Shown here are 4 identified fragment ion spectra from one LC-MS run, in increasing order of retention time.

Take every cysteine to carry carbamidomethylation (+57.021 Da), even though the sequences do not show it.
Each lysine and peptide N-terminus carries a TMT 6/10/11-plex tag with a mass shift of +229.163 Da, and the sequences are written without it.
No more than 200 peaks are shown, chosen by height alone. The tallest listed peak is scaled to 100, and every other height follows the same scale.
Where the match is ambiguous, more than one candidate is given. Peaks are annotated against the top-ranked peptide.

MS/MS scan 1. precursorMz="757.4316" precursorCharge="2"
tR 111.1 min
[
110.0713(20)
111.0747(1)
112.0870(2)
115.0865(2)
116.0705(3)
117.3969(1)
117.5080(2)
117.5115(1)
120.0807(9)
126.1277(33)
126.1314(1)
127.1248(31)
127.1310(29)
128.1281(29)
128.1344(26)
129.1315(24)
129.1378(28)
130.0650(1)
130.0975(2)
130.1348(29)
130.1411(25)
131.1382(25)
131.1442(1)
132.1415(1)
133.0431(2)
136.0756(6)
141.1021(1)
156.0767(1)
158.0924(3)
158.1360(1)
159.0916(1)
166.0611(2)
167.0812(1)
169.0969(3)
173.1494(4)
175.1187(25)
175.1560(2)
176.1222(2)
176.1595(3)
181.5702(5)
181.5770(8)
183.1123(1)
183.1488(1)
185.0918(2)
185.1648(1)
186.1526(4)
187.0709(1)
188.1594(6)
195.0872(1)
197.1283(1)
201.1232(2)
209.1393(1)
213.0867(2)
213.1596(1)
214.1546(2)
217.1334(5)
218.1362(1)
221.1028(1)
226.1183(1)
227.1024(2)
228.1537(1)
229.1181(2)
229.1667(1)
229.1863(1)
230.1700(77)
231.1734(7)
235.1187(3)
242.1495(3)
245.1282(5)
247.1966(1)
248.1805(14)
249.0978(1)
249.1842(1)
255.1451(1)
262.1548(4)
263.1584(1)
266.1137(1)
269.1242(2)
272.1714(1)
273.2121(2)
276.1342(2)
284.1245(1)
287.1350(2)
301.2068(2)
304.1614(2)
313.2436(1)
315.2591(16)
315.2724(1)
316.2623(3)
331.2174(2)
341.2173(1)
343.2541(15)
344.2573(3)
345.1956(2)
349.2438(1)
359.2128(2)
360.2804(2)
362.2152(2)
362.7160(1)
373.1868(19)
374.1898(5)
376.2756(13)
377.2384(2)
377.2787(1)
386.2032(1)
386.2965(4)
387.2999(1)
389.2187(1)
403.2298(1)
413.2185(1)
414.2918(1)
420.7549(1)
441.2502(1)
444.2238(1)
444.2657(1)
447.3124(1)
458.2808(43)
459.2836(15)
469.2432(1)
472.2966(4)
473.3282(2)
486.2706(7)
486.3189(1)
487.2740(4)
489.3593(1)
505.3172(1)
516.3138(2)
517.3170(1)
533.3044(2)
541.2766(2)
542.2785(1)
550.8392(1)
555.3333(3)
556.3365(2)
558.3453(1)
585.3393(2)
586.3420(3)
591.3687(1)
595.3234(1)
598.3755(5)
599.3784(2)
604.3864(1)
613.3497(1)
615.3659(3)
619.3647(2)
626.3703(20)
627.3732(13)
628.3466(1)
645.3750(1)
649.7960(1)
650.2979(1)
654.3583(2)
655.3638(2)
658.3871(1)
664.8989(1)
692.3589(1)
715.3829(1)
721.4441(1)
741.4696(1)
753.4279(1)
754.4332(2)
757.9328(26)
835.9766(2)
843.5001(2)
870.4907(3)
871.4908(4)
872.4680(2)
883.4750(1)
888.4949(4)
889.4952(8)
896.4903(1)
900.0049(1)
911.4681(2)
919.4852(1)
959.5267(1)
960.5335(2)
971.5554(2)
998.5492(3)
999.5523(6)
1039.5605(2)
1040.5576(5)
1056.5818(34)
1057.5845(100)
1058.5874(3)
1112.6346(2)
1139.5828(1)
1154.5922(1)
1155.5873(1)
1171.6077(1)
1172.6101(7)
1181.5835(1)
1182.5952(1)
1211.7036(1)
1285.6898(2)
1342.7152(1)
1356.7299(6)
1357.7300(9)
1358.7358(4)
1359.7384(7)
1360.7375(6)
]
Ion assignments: 112.0870 -> imm(R-NH3) | 120.0807 -> imm(F) | 126.1277 -> tag reporter | 126.1314 -> tag reporter | 127.1248 -> tag reporter | 127.1310 -> tag reporter | 128.1281 -> tag reporter | 128.1344 -> tag reporter | 129.1315 -> tag reporter | 129.1378 -> tag reporter | 130.1348 -> tag reporter | 130.1411 -> tag reporter | 131.1382 -> tag reporter | 131.1442 -> tag reporter | 132.1415 -> tag reporter isotope | 158.0924 -> y1-NH3+ | 175.1187 -> y1+ | 176.1222 -> y1+ isotope | 230.1700 -> tag ion | 231.1734 -> tag ion isotope | 284.1245 -> int. DPA | 287.1350 -> y2-NH3+ | 304.1614 -> y2+ | 315.2591 -> a1+ | 316.2623 -> a1+ isotope | 341.2173 -> int. QLV | 343.2541 -> b1+ | 344.2573 -> b1+ isotope | 373.1868 -> int. PFQ | 374.1898 -> int. PFQ isotope | 386.2032 -> y3-NH3+ | 389.2187 -> int. FQL | 403.2298 -> y3+ | 413.2185 -> int. PAPF | 444.2238 -> int. APFQ | 458.2808 -> b2+ | 459.2836 -> b2+ isotope | 486.2706 -> int. PFQL | 487.2740 -> int. PFQL isotope | 516.3138 -> y4+ | 517.3170 -> y4+ isotope | 541.2766 -> int. PAPFQ | 542.2785 -> int. PAPFQ isotope | 555.3333 -> b3+ | 556.3365 -> b3+ isotope | 585.3393 -> int. PFQLV | 598.3755 -> a4+ | 599.3784 -> a4+ isotope | 626.3703 -> b4+ | 627.3732 -> b4+ isotope | 654.3583 -> int. PAPFQL | 870.4907 -> b6+ | 871.4908 -> b6+ isotope | 888.4949 -> y7+ | 959.5267 -> y8+ | 998.5492 -> b7+ | 1039.5605 -> y9-NH3+ | 1056.5818 -> y9+ | 1154.5922 -> y10-NH3+ | 1155.5873 -> y10-NH3+ isotope | 1171.6077 -> y10+
Candidates, best first:
1. IDPAPFQLVER (prob. 0.99)
Taxon: Mus musculus

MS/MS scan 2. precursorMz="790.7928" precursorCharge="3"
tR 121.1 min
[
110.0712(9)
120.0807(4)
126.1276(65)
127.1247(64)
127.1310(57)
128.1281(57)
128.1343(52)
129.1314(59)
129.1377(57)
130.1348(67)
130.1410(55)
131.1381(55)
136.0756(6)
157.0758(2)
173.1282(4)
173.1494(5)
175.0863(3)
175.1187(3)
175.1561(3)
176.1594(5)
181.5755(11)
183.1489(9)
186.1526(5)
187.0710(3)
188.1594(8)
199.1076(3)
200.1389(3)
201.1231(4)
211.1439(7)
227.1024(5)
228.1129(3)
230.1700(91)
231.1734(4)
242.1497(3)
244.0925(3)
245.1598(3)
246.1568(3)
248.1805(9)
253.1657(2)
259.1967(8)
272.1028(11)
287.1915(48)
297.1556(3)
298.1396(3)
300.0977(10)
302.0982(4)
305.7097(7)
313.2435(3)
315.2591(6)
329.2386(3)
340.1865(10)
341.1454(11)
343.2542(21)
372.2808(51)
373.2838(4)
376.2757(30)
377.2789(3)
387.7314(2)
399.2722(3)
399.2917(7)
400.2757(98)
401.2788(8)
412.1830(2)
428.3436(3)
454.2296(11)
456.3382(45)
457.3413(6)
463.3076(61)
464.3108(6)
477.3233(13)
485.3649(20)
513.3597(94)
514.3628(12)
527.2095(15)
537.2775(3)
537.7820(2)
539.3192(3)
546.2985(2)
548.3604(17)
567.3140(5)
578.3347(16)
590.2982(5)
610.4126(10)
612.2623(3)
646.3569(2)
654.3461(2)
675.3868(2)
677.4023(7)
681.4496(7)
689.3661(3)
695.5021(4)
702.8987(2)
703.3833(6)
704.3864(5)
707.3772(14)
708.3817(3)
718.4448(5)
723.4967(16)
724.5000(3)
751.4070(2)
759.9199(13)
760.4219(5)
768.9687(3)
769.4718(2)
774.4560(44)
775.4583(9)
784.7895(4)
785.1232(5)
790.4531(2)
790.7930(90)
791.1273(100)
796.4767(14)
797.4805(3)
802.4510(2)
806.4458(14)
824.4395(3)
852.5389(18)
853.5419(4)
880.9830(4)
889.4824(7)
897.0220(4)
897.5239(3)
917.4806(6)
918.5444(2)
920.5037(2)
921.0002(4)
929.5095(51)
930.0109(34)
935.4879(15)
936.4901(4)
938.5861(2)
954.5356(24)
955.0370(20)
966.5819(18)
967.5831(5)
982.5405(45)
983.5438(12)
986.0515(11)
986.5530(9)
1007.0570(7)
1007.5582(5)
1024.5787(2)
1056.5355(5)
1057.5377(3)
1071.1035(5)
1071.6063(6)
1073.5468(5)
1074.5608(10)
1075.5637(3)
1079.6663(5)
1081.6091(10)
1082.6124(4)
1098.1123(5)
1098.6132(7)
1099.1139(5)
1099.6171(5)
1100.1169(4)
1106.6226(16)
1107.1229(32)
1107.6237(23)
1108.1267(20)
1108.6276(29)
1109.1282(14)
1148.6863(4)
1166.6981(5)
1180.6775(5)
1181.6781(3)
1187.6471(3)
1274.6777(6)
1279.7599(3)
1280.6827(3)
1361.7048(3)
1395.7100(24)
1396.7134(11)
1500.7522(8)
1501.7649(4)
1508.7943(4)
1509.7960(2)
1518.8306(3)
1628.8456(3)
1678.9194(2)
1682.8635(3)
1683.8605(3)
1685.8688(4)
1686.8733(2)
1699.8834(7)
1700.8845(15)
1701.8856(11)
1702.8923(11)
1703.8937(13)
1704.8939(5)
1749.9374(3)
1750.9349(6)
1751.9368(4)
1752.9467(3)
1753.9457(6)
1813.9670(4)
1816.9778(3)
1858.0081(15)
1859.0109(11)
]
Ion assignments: 126.1276 -> tag reporter | 127.1247 -> tag reporter | 127.1310 -> tag reporter | 128.1281 -> tag reporter | 128.1343 -> tag reporter | 129.1314 -> tag reporter | 129.1377 -> tag reporter | 130.1348 -> tag reporter | 130.1410 -> tag reporter | 131.1381 -> tag reporter | 173.1282 -> int. LS-CO | 183.1489 -> int. IP-CO | 201.1231 -> int. LS | 211.1439 -> int. IP | 230.1700 -> tag ion | 231.1734 -> tag ion isotope | 244.0925 -> int. EN | 259.1967 -> a1+ | 287.1915 -> b1+ | 340.1865 -> int. PLE | 372.2808 -> a2+ | 373.2838 -> a2+ isotope | 376.2757 -> y1+ | 377.2789 -> y1+ isotope | 400.2757 -> b2+ | 401.2788 -> b2+ isotope | 454.2296 -> int. PLEN | 463.3076 -> y2+ | 464.3108 -> y2+ isotope | 485.3649 -> a3+ | 513.3597 -> b3+ | 514.3628 -> b3+ isotope | 546.2985 -> y7++ | 567.3140 -> int. PLENL | 578.3347 -> y3+ | 610.4126 -> b4+ | 646.3569 -> y9++ | 654.3461 -> int. PLENLS | 689.3661 -> y4-H2O+ | 695.5021 -> a5+ | 702.8987 -> y10++ | 707.3772 -> y4+ | 708.3817 -> y4+ isotope | 718.4448 -> b11++ | 723.4967 -> b5+ | 724.5000 -> b5+ isotope | 751.4070 -> y11-NH3++ | 759.9199 -> y11++ | 760.4219 -> y11++ isotope | 774.4560 -> b12-NH3++ | 784.7895 -> prec-H2O+++ | 785.1232 -> prec-H2O+++ isotope | 790.7930 -> prec+++ | 791.1273 -> prec+++ isotope | 806.4458 -> y5+ | 824.4395 -> y12++ | 852.5389 -> b6+ | 853.5419 -> b6+ isotope | 880.9830 -> y13++ | 897.0220 -> b14++ | 897.5239 -> b14++ isotope | 917.4806 -> y6-H2O+ | 920.5037 -> y14-H2O++ | 921.0002 -> y14-NH3++ | 929.5095 -> y14++ | 930.0109 -> y14++ isotope | 935.4879 -> y6+ | 936.4901 -> y6+ isotope | 938.5861 -> a7+ | 954.5356 -> b15++ | 955.0370 -> b15++ isotope | 966.5819 -> b7+ | 967.5831 -> b7+ isotope | 986.0515 -> y15++ | 986.5530 -> y15++ isotope | 1074.5608 -> y7-NH3+ | 1075.5637 -> y7-NH3+ isotope | 1079.6663 -> b8+ | 1148.6863 -> b9-H2O+ | 1166.6981 -> b9+ | 1187.6471 -> y8-NH3+ | 1274.6777 -> y9-NH3+ | 1518.8306 -> y11+ | 1858.0081 -> y14+ | 1859.0109 -> y14+ isotope
Candidates, best first:
1. GIIPLENLSIREVEDSK (prob. 0.99)

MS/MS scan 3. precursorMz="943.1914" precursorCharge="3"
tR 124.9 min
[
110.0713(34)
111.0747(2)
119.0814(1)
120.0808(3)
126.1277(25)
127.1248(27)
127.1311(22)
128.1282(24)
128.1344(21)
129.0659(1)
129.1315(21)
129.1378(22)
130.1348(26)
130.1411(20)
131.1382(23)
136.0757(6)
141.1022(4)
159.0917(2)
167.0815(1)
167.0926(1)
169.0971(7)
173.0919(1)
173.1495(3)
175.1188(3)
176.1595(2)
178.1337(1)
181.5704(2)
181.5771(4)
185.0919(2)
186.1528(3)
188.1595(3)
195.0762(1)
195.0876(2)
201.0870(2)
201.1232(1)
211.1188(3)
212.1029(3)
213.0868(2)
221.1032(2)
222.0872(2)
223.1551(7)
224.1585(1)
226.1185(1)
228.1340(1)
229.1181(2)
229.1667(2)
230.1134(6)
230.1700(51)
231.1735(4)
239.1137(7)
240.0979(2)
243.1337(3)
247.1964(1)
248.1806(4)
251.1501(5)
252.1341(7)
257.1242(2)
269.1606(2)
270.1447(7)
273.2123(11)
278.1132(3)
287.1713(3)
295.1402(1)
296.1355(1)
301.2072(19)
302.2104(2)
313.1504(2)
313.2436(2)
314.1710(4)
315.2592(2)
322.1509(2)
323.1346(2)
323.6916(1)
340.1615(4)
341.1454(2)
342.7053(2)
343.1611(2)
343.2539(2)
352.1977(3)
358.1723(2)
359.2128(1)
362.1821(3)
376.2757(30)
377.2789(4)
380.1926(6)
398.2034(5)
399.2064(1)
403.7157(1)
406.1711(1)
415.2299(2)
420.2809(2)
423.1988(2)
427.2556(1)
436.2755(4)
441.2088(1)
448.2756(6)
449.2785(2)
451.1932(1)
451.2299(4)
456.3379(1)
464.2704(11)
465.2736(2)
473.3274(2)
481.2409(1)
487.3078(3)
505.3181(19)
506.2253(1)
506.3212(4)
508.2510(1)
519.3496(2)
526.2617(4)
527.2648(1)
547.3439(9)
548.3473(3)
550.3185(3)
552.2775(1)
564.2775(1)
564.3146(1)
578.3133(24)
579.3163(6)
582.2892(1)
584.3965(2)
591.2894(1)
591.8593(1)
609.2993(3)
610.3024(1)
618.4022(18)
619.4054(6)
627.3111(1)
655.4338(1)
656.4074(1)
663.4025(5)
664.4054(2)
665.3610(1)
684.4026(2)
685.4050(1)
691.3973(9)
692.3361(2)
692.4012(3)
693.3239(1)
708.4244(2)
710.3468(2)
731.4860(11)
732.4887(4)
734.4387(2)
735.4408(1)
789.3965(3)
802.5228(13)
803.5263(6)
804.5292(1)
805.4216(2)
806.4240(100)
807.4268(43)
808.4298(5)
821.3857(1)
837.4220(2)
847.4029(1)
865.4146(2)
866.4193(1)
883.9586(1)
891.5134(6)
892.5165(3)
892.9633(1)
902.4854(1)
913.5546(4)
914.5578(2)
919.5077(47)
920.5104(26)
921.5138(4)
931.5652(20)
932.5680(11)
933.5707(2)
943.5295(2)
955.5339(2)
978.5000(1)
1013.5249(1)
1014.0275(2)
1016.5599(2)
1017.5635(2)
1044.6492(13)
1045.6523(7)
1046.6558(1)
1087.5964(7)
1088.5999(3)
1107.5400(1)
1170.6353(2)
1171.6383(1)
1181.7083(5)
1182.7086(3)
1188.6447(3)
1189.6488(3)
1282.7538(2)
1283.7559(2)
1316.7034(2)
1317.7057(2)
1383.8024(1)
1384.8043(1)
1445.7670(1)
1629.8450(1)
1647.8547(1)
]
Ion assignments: 110.0713 -> imm(H) | 111.0747 -> imm(H) isotope | 126.1277 -> tag reporter | 127.1248 -> tag reporter | 127.1311 -> tag reporter | 128.1282 -> tag reporter | 128.1344 -> tag reporter | 129.1315 -> tag reporter | 129.1378 -> tag reporter | 130.1348 -> tag reporter | 130.1411 -> tag reporter | 131.1382 -> tag reporter | 136.0757 -> imm(Y) | 141.1022 -> int. PA-CO | 169.0971 -> int. PA | 173.0919 -> int. AT | 201.0870 -> int. EA | 201.1232 -> int. ID-CO | 211.1188 -> int. TH-CO | 212.1029 -> int. TQ-H2O | 221.1032 -> int. TH-H2O | 223.1551 -> int. HI-CO | 224.1585 -> int. HI-CO isotope | 228.1340 -> int. NI | 229.1181 -> int. ID | 230.1134 -> int. TQ | 230.1700 -> tag ion | 231.1735 -> tag ion isotope | 239.1137 -> int. TH | 243.1337 -> int. IE | 251.1501 -> int. HI | 252.1341 -> int. PAT-H2O | 257.1242 -> int. QQ | 270.1447 -> int. PAT | 273.2123 -> a1+ | 278.1132 -> int. YN | 301.2072 -> b1+ | 302.2104 -> b1+ isotope | 314.1710 -> int. IEA | 322.1509 -> int. TTH-H2O | 340.1615 -> int. TTH | 343.1611 -> int. NID | 352.1977 -> int. THI | 358.1723 -> int. TQQ | 362.1821 -> int. HIE-H2O | 376.2757 -> y1+ | 377.2789 -> y1+ isotope | 380.1926 -> int. HIE | 398.2034 -> int. PATQ | 399.2064 -> int. PATQ isotope | 427.2556 -> int. IEAL | 436.2755 -> a2+ | 451.2299 -> int. HIEA | 464.2704 -> b2+ | 465.2736 -> b2+ isotope | 481.2409 -> int. THIE | 487.3078 -> y2-H2O+ | 505.3181 -> y2+ | 506.2253 -> int. YNID | 506.3212 -> y2+ isotope | 526.2617 -> int. PATQQ | 527.2648 -> int. PATQQ isotope | 550.3185 -> a3+ | 578.3133 -> b3+ | 579.3163 -> b3+ isotope | 618.4022 -> y3+ | 619.4054 -> y3+ isotope | 627.3111 -> int. PATQQT | 663.4025 -> a4+ | 664.4054 -> a4+ isotope | 691.3973 -> b4+ | 692.4012 -> b4+ isotope | 731.4860 -> y4+ | 732.4887 -> y4+ isotope | 789.3965 -> b5-NH3+ | 802.5228 -> y5+ | 803.5263 -> y5+ isotope | 804.5292 -> y5+ 2nd isotope | 806.4240 -> b5+ | 807.4268 -> b5+ isotope | 808.4298 -> b5+ 2nd isotope | 891.5134 -> a6+ | 892.5165 -> a6+ isotope | 902.4854 -> b6-NH3+ | 913.5546 -> y6-H2O+ | 914.5578 -> y6-H2O+ isotope | 919.5077 -> b6+ | 920.5104 -> b6+ isotope | 921.5138 -> b6+ 2nd isotope | 931.5652 -> y6+ | 932.5680 -> y6+ isotope | 933.5707 -> y6+ 2nd isotope | 1013.5249 -> b16++ | 1014.0275 -> b16++ isotope | 1016.5599 -> b7+ | 1017.5635 -> b7+ isotope | 1044.6492 -> y7+ | 1045.6523 -> y7+ isotope | 1046.6558 -> y7+ 2nd isotope | 1087.5964 -> b8+ | 1088.5999 -> b8+ isotope | 1170.6353 -> b9-H2O+ | 1171.6383 -> b9-H2O+ isotope | 1181.7083 -> y8+ | 1182.7086 -> y8+ isotope | 1188.6447 -> b9+ | 1189.6488 -> b9+ isotope | 1282.7538 -> y9+ | 1283.7559 -> y9+ isotope | 1316.7034 -> b10+ | 1317.7057 -> b10+ isotope | 1383.8024 -> y10+ | 1384.8043 -> y10+ isotope | 1629.8450 -> b13-NH3+
Candidates, best first:
1. AYNIDIPATQQTTHIEALLEK (prob. 0.99)
Taxon: Mus musculus

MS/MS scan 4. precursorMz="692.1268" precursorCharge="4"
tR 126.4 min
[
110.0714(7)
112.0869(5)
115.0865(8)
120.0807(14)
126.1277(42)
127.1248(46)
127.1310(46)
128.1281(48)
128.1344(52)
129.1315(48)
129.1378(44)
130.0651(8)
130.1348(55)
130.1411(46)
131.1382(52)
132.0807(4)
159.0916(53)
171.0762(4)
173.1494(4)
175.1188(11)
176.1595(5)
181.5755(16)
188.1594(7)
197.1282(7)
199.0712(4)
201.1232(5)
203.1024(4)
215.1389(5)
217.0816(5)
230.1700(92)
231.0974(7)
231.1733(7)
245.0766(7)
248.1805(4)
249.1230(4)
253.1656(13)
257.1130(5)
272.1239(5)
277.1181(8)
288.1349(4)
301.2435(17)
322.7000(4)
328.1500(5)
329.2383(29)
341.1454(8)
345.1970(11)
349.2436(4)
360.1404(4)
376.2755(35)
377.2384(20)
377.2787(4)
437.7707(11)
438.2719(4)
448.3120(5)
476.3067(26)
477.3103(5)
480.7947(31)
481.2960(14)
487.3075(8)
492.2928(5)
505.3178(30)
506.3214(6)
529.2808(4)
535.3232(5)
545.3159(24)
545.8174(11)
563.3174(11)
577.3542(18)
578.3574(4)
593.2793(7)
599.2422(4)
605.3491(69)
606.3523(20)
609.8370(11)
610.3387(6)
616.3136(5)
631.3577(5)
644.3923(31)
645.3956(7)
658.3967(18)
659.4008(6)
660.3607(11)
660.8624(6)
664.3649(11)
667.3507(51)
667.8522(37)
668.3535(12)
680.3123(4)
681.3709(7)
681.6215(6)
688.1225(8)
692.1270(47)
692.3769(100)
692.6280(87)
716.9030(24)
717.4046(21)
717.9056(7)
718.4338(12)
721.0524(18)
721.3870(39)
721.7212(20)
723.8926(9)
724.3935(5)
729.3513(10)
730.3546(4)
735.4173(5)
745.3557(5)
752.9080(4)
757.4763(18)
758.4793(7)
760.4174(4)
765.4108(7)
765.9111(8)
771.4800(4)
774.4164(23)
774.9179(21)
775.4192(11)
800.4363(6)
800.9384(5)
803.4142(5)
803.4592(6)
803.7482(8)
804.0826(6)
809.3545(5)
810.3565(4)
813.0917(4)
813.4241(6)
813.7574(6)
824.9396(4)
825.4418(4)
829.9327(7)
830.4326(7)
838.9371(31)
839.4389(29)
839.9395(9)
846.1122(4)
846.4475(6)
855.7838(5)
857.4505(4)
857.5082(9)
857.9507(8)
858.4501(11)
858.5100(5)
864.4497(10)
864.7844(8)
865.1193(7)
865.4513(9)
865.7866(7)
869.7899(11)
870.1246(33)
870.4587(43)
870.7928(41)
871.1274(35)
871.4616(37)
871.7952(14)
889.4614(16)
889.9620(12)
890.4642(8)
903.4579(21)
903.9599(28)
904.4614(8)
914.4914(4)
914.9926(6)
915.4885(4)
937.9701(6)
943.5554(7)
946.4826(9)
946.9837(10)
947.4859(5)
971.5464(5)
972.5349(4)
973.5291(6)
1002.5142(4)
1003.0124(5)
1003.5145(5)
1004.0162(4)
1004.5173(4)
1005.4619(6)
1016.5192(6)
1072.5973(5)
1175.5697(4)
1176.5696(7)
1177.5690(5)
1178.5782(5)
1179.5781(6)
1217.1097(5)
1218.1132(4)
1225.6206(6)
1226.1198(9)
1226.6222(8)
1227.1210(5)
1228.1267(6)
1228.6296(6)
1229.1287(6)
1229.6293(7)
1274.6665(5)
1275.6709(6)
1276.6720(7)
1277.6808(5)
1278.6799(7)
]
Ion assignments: 112.0869 -> imm(R-NH3) | 120.0807 -> imm(F) | 126.1277 -> tag reporter | 127.1248 -> tag reporter | 127.1310 -> tag reporter | 128.1281 -> tag reporter | 128.1344 -> tag reporter | 129.1315 -> tag reporter | 129.1378 -> tag reporter | 130.1348 -> tag reporter | 130.1411 -> tag reporter | 131.1382 -> tag reporter | 159.0916 -> imm(W) | 197.1282 -> int. LT-H2O | 203.1024 -> int. TE-CO | 215.1389 -> int. LT | 217.0816 -> int. ED-CO | 230.1700 -> tag ion | 231.0974 -> int. TE | 231.1733 -> tag ion isotope | 245.0766 -> int. ED | 249.1230 -> int. FE-CO | 253.1656 -> y2++ | 277.1181 -> int. FE | 301.2435 -> a1+ | 322.7000 -> y3-NH3++ | 329.2383 -> b1+ | 360.1404 -> int. TEE | 376.2755 -> y1+ | 377.2787 -> y1+ isotope | 437.7707 -> b5++ | 438.2719 -> b5++ isotope | 448.3120 -> a2+ | 476.3067 -> b2+ | 477.3103 -> b2+ isotope | 480.7947 -> y5++ | 481.2960 -> y5++ isotope | 487.3075 -> y2-H2O+ | 505.3178 -> y2+ | 506.3214 -> y2+ isotope | 545.3159 -> b7++ | 545.8174 -> b7++ isotope | 577.3542 -> a3+ | 578.3574 -> a3+ isotope | 605.3491 -> b3+ | 606.3523 -> b3+ isotope | 609.8370 -> b8++ | 610.3387 -> b8++ isotope | 644.3923 -> y3-NH3+ | 645.3956 -> y3-NH3+ isotope | 660.3607 -> y8++ | 660.8624 -> y8++ isotope | 667.3507 -> b9++ | 667.8522 -> b9++ isotope | 668.3535 -> b9++ 2nd isotope | 692.1270 -> prec++++ | 692.3769 -> prec++++ isotope | 692.6280 -> prec++++ 2nd isotope | 716.9030 -> y9++ | 717.4046 -> y9++ isotope | 717.9056 -> y9++ 2nd isotope | 718.4338 -> b4+ | 721.0524 -> y15+++ | 721.3870 -> y15+++ isotope | 721.7212 -> y15+++ 2nd isotope | 723.8926 -> b10++ | 724.3935 -> b10++ isotope | 757.4763 -> y4-NH3+ | 758.4793 -> y4-NH3+ isotope | 765.4108 -> b11-H2O++ | 765.9111 -> b11-H2O++ isotope | 774.4164 -> b11++ | 774.9179 -> b11++ isotope | 775.4192 -> b11++ 2nd isotope | 813.0917 -> y17+++ | 813.4241 -> y17+++ isotope | 813.7574 -> y17+++ 2nd isotope | 829.9327 -> b12-H2O++ | 830.4326 -> b12-H2O++ isotope | 838.9371 -> b12++ | 839.4389 -> b12++ isotope | 839.9395 -> b12++ 2nd isotope | 857.5082 -> b5-NH3+ | 858.5100 -> b5-NH3+ isotope | 889.4614 -> y12++ | 889.9620 -> y12++ isotope | 890.4642 -> y12++ 2nd isotope | 903.4579 -> b13++ | 903.9599 -> b13++ isotope | 904.4614 -> b13++ 2nd isotope | 937.9701 -> y13-NH3++ | 943.5554 -> y5-NH3+ | 946.4826 -> y13++ | 946.9837 -> y13++ isotope | 947.4859 -> y13++ 2nd isotope | 971.5464 -> b6-NH3+ | 1072.5973 -> b7-NH3+
Candidates, best first:
1. VFEIRNTEDLTEEWLREK (prob. 0.99)
Taxon: Mus musculus

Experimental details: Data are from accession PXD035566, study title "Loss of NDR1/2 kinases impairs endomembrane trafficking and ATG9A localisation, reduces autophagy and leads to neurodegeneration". Species of origin: Mus musculus. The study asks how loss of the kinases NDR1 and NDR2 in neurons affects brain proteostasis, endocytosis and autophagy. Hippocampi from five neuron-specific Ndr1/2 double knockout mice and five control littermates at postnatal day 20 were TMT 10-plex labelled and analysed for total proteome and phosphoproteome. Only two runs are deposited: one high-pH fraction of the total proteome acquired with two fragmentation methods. The enzyme used for digestion was trypsin. Precursors were fragmented using HCD; instrument: Orbitrap Eclipse.